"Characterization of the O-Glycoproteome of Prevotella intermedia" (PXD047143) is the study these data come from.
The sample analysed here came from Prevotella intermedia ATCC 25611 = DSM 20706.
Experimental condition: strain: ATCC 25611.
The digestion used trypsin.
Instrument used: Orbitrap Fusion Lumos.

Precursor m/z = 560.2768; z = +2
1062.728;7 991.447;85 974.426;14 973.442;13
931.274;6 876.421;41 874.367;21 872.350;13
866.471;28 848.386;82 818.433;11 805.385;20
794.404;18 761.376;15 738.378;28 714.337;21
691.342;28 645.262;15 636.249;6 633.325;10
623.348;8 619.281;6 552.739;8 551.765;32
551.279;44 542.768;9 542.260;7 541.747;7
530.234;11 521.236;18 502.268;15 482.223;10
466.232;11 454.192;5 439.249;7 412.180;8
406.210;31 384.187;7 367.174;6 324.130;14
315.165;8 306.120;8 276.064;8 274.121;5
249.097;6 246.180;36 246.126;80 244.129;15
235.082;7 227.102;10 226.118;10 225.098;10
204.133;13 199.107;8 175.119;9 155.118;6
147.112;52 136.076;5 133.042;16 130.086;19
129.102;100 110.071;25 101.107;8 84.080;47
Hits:
1. KDANGLDC(cam)VK - 0.99
Mods: carbamidomethylation on C8
Chemical formula: C45H78N14O17S
Calculated monoisotopic mass: 1118.5390 Da
Mass error: +0.0 ppm
Matched intensity: 52%
Backbone bonds with an ion: 8 of 9
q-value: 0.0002
Precursor neutral mass: 1118.539 Da
Annotation: y1 (147.112) | y2 (246.180) | y3 (406.210) | y4 (521.236) | y6 (691.342) | y7 (805.385) | y8 (876.421) | y9 (991.447) | b2 (244.129) | b3 (315.165) | b7 (714.337) | b8 (874.367) | b9 (973.442) | y1-H2O (129.102) | y1-NH3 (130.086) | y9-NH3 (974.426) | b2-H2O (226.118) | b2-NH3 (227.102) | b4-NH3 (412.180) | a1 (101.107) | prec-NH3++ (551.765) | internal DC(cam) (276.064) | imm. K-NH3 (84.080) | imm. C(cam) (133.042)